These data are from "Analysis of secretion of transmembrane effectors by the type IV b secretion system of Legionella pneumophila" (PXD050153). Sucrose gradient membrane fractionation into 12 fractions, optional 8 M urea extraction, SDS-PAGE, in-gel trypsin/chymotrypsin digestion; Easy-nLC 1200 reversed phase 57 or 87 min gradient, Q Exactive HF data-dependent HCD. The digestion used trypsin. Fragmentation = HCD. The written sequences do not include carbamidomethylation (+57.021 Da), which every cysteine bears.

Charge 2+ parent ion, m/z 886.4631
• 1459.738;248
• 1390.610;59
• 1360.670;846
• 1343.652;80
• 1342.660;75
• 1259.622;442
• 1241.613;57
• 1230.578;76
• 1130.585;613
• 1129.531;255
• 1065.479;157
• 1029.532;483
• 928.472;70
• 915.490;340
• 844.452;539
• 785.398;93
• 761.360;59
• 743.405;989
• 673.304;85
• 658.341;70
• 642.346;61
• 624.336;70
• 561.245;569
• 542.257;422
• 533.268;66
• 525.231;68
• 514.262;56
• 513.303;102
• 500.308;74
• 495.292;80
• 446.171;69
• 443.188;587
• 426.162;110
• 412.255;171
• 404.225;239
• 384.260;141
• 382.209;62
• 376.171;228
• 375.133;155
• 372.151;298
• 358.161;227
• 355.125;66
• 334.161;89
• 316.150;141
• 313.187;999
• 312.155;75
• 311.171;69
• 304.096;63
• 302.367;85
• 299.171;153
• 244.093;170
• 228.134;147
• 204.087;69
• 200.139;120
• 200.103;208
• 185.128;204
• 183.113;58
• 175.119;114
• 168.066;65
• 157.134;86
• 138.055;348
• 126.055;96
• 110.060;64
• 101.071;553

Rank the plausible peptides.
LAQVTETNATPLESAAR
Est. probability: 0.99

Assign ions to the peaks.
- 101.071: immonium Q
- 157.134: a2
- 175.119: y1
- 185.128: b2
- 200.103: internal AQ
- 200.139: internal QV-CO
- 228.134: internal QV
- 299.171: internal AQV
- 313.187: b3
- 384.260: a4
- 404.225: y4
- 412.255: b4
- 495.292: b5-H2O
- 513.303: b5
- 533.268: y5
- 624.336: b6-H2O
- 642.346: b6
- 785.398: y15-H2O^2
- 844.452: y8
- 915.490: y9
- 928.472: b9
- 1130.585: y11
- 1241.613: y12-H2O
- 1259.622: y12
- 1342.660: y13-H2O
- 1343.652: y13-NH3
- 1360.670: y13
- 1459.738: y14

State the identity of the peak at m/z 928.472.
m/z: 928.472 | Ion: b9 | Description: the first 9 residues (LAQVTETNA), charge 1+

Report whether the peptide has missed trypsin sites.
None.

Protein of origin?
Amino acid permease (JBK99_11195, A0AAN5Q329), residues 267 to 283; it is shared, with other genes numbering 4.

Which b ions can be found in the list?
b2, b3, b4, b5, b6 and b9.